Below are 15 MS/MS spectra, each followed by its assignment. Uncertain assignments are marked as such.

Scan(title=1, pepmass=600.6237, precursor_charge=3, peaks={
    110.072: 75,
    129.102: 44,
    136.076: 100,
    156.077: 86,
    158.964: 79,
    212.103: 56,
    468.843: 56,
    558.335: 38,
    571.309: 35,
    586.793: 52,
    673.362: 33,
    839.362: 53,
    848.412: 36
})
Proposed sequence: KLAEEYNIPNENTQH
Assignment confidence: 0.90
PTMs: none
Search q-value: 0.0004
Specificity: one end was not made by the enzyme
Assignments:
156.077,y1
839.362,y7
571.309,b5
848.412,b7
586.793,b10^2+
212.103,internal-PN
110.072,H immonium
136.076,Y immonium

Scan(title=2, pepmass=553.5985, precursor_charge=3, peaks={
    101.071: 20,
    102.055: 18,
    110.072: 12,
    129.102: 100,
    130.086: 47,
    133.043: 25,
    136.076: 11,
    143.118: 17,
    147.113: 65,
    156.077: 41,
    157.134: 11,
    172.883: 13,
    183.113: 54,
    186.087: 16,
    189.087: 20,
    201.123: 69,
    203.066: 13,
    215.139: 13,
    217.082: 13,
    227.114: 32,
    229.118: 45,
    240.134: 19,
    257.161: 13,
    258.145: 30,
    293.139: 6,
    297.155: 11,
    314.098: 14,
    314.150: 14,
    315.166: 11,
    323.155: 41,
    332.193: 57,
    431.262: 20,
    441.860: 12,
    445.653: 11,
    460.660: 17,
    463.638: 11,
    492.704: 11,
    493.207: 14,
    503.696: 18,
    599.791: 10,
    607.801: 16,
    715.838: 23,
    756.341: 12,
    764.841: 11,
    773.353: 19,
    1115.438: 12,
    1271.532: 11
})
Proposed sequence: LDSEC(cam)QTH(cam)TVVGQK
Assignment confidence: 0.35
Assignments:
147.113,y1
332.193,y3
431.262,y4
607.801,y10^2+
715.838,y12^2+
773.353,y13^2+
229.118,b2
129.102,y1-H2O
130.086,y1-NH3
257.161,y2-H2O
258.145,y2-NH3
315.166,y3-NH3
764.841,y13-NH3^2+
201.123,a2
101.071,Q immonium
102.055,E immonium
110.072,H immonium
133.043,C(cam) immonium

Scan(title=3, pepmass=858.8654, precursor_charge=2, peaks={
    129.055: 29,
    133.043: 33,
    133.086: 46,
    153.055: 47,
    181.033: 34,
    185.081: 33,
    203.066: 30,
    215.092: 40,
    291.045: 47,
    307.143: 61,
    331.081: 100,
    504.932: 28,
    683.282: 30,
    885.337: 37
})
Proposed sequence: SDSC(cam)GIVLSDFNDC(cam)K
Assignment confidence: 0.90
PTMs: carbamidomethylation on C4 and carbamidomethylation on C14
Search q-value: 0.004
Assignments:
307.143,y2
683.282,y5
885.337,y7
203.066,b2
133.043,C(cam) immonium

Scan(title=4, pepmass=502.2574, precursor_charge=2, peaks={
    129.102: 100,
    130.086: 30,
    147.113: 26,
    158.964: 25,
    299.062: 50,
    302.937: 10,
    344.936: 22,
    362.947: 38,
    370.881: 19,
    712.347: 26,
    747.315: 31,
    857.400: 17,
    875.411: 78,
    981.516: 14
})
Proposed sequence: KYEATLEK and a sodium ion in place of a proton (+21.982 Da), position not fixed by the fragments
Assignment confidence: 0.40
Assignments:
147.113,y1
712.347,y6
875.411,y7
857.400,b7
129.102,y1-H2O
130.086,y1-NH3

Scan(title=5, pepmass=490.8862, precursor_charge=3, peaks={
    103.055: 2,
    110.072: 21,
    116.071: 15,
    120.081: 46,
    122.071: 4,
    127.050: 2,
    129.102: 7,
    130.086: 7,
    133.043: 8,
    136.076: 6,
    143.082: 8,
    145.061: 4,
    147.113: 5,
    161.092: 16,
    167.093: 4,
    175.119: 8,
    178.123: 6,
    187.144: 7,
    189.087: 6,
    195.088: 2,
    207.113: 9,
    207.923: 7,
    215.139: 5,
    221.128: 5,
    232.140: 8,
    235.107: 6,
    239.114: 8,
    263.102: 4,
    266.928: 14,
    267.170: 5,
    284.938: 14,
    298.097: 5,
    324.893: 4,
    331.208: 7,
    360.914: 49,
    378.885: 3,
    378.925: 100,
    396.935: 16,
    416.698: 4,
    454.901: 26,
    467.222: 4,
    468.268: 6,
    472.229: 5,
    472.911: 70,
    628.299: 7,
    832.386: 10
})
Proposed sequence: TSFDSTGFC(cam)HVGR
Assignment confidence: 0.98
PTMs: carbamidomethylation on C9
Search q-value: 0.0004
Specificity: one end was not made by the enzyme
Assignments:
175.119,y1
232.140,y2
331.208,y3
468.268,y4
628.299,y5
832.386,y7
416.698,y7^2+
467.222,y8^2+
189.087,b2
161.092,a2
110.072,H immonium
120.081,F immonium
133.043,C(cam) immonium

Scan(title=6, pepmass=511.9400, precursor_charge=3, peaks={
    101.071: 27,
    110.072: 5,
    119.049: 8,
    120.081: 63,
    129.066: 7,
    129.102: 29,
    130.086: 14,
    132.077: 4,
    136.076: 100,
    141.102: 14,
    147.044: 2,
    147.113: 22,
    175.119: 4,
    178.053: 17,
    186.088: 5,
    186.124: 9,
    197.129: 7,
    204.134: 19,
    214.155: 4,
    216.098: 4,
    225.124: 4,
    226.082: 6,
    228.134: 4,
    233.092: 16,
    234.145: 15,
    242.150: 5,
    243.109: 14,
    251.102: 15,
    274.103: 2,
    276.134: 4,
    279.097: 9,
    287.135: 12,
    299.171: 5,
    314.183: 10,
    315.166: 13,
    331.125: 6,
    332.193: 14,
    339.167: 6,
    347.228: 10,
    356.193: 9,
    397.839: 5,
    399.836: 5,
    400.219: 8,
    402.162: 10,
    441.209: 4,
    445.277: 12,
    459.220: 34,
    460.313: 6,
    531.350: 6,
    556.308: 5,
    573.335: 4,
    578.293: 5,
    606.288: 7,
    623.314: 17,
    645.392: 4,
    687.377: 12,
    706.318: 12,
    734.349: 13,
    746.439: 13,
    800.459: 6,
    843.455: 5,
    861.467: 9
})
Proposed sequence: (cam)-KGTDFQLNQLQGK
Assignment confidence: 0.60
Runners-up: KGTD(cam)FQLNQLQGK (0.10)
Assignments, taking the likeliest candidate:
147.113,y1
204.134,y2
332.193,y3
445.277,y4
573.335,y5
687.377,y6
800.459,y7
186.124,b1
459.220,b4
606.288,b5
734.349,b6
129.102,y1-H2O
130.086,y1-NH3
314.183,y3-H2O
315.166,y3-NH3
556.308,y5-NH3
441.209,b4-H2O
578.293,a5
274.103,internal-GTD
299.171,internal-LQG
356.193,internal-QLN
101.071,Q immonium
120.081,F immonium

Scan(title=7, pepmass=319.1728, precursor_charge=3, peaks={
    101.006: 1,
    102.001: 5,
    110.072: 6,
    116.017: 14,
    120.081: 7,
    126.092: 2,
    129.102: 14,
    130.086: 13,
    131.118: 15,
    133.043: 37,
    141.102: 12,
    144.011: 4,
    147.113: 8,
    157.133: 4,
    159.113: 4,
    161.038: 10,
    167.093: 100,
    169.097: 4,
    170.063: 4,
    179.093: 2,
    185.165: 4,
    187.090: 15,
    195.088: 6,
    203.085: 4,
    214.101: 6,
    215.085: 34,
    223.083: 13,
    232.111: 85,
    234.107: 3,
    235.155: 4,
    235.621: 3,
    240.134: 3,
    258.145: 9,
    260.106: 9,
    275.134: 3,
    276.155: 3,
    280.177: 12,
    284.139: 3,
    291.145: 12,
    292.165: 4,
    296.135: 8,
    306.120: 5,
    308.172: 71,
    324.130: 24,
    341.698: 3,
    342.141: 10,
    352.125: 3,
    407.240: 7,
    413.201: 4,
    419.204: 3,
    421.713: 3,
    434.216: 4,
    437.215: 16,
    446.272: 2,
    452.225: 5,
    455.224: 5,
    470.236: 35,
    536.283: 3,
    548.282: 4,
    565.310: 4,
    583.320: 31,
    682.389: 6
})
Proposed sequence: LC(cam)VLH(cam)EK
Assignment confidence: 0.75
Assignments:
147.113,y1
276.155,y2
470.236,y3
235.621,y3^2+
583.320,y4
292.165,y4^2+
682.389,y5
341.698,y5^2+
421.713,y6^2+
129.102,y1-H2O
130.086,y1-NH3
258.145,y2-H2O
452.225,y3-H2O
565.310,y4-H2O
413.201,y6-NH3^2+
110.072,H immonium
133.043,C(cam) immonium

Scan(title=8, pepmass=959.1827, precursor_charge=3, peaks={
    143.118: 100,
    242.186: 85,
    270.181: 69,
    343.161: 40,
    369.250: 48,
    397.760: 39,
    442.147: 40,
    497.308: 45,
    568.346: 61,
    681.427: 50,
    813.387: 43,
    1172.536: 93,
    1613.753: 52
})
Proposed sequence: (cam)-IVVAGALLQAAVVPSSAVPFDFQAEYR
Assignment confidence: 0.40
Assignments:
813.387,y6
1172.536,y9
1613.753,y14
270.181,b2
369.250,b3
497.308,b5
568.346,b6
681.427,b7
143.118,a1
242.186,a2
343.161,internal-PSSA

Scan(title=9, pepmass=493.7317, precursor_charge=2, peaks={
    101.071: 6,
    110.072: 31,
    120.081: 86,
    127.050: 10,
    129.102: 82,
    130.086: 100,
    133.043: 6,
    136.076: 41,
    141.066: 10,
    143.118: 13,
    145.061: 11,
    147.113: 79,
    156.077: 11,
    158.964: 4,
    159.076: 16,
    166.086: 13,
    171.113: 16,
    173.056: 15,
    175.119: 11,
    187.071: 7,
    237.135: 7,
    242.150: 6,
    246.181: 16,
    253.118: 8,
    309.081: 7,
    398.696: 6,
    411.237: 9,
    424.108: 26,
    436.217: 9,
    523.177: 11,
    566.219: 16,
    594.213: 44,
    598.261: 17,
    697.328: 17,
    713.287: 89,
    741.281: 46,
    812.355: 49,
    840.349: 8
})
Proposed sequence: DGGGDVAFVK + a sodium ion in place of a proton (+21.982 Da) (site open)
Assignment confidence: 0.90
Assignments:
147.113,y1
246.181,y2
436.217,y9^2+
173.056,b2
424.108,b5
523.177,b6
594.213,b7
741.281,b8
840.349,b9
129.102,y1-H2O
130.086,y1-NH3
145.061,a2
566.219,a7
713.287,a8
812.355,a9
143.118,internal-VA-CO
171.113,internal-VA
309.081,internal-GGGD(na)
120.081,F immonium

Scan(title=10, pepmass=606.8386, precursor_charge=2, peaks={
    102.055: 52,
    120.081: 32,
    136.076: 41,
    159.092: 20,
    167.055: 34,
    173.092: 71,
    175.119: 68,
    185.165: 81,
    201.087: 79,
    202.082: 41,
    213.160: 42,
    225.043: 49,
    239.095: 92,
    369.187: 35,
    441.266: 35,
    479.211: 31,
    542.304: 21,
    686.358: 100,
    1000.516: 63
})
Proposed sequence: LVSNLGSGVPNR
Assignment confidence: 0.90
PTMs: none
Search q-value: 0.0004
Specificity: one end was not made by the enzyme
Assignments:
175.119,y1
542.304,y5
686.358,y7
1000.516,y10
213.160,b2
369.187,y3-NH3
185.165,a2
202.082,internal-SN

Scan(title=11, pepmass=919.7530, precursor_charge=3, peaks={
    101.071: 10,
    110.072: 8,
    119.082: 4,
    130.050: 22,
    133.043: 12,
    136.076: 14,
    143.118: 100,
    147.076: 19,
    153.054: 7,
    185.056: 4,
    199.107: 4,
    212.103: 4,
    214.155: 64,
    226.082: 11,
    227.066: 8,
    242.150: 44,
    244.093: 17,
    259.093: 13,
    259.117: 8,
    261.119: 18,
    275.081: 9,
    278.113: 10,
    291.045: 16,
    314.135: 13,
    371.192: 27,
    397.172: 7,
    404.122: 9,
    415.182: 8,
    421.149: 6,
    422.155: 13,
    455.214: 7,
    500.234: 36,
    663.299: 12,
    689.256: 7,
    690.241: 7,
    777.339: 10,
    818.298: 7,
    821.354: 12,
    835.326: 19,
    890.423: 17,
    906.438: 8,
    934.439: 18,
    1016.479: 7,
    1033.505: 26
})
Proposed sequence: (cam)-LAEEYNIPNENTQHLVPTDTC(cam)NQ
Assignment confidence: 0.40
Assignments:
147.076,y1
261.119,y2
421.149,y3
835.326,y7
242.150,b2
371.192,b3
500.234,b4
663.299,b5
777.339,b6
890.423,b7
130.050,y1-NH3
244.093,y2-NH3
404.122,y3-NH3
818.298,y7-NH3
143.118,a1
214.155,a2
199.107,internal-PT
212.103,internal-PN
259.093,internal-EE
275.081,internal-C(cam)N
278.113,internal-YN
314.135,internal-PTD
415.182,internal-PTDT
422.155,internal-EEY
689.256,internal-PTDTC(cam)N
101.071,Q immonium
110.072,H immonium
133.043,C(cam) immonium
136.076,Y immonium

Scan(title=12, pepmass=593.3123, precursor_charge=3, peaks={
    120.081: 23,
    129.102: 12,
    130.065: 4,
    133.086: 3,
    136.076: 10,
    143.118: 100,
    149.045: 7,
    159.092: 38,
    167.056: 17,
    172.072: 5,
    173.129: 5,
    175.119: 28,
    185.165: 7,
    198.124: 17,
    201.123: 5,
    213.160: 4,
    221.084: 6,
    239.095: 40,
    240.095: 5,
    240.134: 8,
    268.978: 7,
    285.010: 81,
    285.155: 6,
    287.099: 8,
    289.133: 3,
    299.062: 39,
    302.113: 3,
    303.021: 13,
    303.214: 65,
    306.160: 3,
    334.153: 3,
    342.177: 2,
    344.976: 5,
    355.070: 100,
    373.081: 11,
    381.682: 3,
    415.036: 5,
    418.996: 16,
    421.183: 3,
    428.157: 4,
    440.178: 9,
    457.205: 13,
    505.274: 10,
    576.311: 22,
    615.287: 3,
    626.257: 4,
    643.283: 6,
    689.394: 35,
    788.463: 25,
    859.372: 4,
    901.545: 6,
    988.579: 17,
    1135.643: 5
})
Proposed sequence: (cam)-LNGDWFSIVLASDKR
Assignment confidence: 0.70
Assignments:
175.119,y1
303.214,y2
505.274,y4
576.311,y5
689.394,y6
788.463,y7
901.545,y8
988.579,y9
1135.643,y10
285.155,b2
342.177,b3
457.205,b4
643.283,b5
440.178,b4-NH3
626.257,b5-NH3
859.372,b7-H2O
143.118,a1
615.287,a5
172.072,internal-NG
173.129,internal-SI-CO
185.165,internal-IV-CO
201.123,internal-SI
213.160,internal-IV
287.099,internal-NGD
302.113,internal-DW
306.160,internal-WF-CO
334.153,internal-WF
120.081,F immonium
159.092,W immonium

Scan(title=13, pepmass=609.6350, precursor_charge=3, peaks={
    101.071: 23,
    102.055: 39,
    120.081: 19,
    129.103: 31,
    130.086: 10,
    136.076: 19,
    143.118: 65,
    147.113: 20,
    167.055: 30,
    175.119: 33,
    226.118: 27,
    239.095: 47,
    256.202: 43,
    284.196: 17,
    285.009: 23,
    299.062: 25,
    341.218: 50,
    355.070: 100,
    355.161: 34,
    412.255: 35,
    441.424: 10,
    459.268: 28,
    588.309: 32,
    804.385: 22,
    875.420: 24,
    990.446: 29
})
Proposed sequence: (cam)-LLGAPQEADASEEGVQR
Assignment confidence: 0.75
Assignments:
175.119,y1
459.268,y4
588.309,y5
804.385,y7
875.420,y8
990.446,y9
284.196,b2
341.218,b3
412.255,b4
143.118,a1
256.202,a2
226.118,internal-PQ
355.161,internal-PQE
101.071,Q immonium
102.055,E immonium

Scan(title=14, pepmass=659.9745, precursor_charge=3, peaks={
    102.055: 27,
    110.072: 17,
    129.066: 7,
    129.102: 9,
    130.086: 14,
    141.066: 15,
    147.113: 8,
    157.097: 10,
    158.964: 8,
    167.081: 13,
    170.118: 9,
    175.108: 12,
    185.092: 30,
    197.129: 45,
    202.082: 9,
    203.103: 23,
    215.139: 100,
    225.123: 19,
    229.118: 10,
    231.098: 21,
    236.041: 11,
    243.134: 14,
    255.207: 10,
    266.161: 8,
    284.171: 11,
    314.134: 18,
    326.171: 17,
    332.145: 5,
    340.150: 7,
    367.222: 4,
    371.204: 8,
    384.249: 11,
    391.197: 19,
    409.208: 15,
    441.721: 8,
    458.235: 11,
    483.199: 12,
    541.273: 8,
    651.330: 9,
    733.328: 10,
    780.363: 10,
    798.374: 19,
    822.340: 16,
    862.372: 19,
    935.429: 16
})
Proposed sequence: ELTTEIDSNIEQM(ox)SSHK
Assignment confidence: 0.90
PTMs: oxidation on M13
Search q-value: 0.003
Assignments:
147.113,y1
284.171,y2
371.204,y3
458.235,y4
733.328,y6
862.372,y7
243.134,b2
129.102,y1-H2O
130.086,y1-NH3
266.161,y2-H2O
541.273,y5-CH4SO
798.374,y7-CH4SO
225.123,b2-H2O
326.171,b3-H2O
102.055,a1
215.139,a2
314.134,internal-TTE-H2O
332.145,internal-TTE
110.072,H immonium

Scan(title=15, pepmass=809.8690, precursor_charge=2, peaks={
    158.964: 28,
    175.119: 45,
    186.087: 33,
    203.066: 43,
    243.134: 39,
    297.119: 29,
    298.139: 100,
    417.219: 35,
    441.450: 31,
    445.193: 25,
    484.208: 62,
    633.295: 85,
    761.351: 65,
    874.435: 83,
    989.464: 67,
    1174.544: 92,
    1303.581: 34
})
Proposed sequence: DSLEGQDLQSENQR
Assignment confidence: 0.99
PTMs: none
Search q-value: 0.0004
Specificity: one end was not made by the enzyme
Assignments:
175.119,y1
417.219,y3
633.295,y5
761.351,y6
874.435,y7
989.464,y8
1174.544,y10
1303.581,y11
203.066,b2
445.193,b4
298.139,b3-H2O
484.208,b5-H2O
186.087,internal-GQ
243.134,internal-LE

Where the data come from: Organism(s): Rattus norvegicus. Enzymatic digestion was performed using trypsin.